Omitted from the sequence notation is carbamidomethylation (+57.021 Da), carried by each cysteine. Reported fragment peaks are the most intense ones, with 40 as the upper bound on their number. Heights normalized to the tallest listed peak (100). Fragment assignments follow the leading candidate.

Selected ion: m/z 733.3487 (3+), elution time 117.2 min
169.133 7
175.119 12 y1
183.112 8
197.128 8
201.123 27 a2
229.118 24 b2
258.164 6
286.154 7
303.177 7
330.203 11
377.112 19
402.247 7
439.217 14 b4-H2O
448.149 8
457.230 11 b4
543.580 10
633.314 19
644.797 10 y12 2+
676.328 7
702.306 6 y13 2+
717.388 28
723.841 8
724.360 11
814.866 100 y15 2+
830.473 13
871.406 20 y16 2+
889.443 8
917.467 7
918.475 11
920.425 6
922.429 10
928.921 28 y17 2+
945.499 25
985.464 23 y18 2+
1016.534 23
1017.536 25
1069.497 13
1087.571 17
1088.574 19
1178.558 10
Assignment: EVIDLPQDAANRGEAES[Formyl]EAR
Reliability: speculative, 30%
Not ruled out: none of these (fair, 70%)
Measured neutral mass: 2197.024 Da

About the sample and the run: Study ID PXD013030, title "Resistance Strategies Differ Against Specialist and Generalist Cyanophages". Experimental condition: organism: Synechococcus; treatment: cyanophage infection. Cleavage enzyme: trypsin. Mass spectrometer Q Exactive, fragmentation HCD.